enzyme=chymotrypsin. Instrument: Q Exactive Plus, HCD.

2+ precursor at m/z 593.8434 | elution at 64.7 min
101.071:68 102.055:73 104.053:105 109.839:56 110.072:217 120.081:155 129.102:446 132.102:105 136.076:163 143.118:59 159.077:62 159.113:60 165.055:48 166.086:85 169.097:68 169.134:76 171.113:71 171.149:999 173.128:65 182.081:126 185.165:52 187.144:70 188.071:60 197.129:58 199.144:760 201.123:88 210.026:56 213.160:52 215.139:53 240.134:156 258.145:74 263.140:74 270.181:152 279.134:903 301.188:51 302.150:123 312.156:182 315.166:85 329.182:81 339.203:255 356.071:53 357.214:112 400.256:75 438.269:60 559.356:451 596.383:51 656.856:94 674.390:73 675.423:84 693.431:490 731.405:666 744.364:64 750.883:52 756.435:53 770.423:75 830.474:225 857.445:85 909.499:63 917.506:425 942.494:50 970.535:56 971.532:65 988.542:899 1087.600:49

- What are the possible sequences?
  VVASVGDSRAIL (near certain, 99%)

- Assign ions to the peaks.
  y1 = 132.102 | y5 = 559.356 | y7 = 731.405 | y8 = 830.474 | y9 = 917.506 | y10 = 988.542 | b2 = 199.144 | b3 = 270.181 | b4 = 357.214 | b10 = 942.494 | y6-NH3^2+ = 329.182 | y10-H2O = 970.535 | b4-H2O = 339.203 | b5-H2O = 438.269 | a2 = 171.149 | internal VA-CO = 143.118 | internal AS = 159.077 | internal VA = 171.113 | internal VAS-H2O = 240.134 | internal VAS = 258.145 | internal ASVG = 315.166 | y10-H2O isotope = 971.532

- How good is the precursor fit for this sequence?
  +0.4 ppm, based on a calculated m/z of 593.8431.

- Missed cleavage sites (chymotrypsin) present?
  Zero.

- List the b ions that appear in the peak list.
  b2, b3, b4 and b10.

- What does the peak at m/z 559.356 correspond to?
  m/z 559.356 is identified as y5, representing the last 5 residues (SRAIL), charge 1+.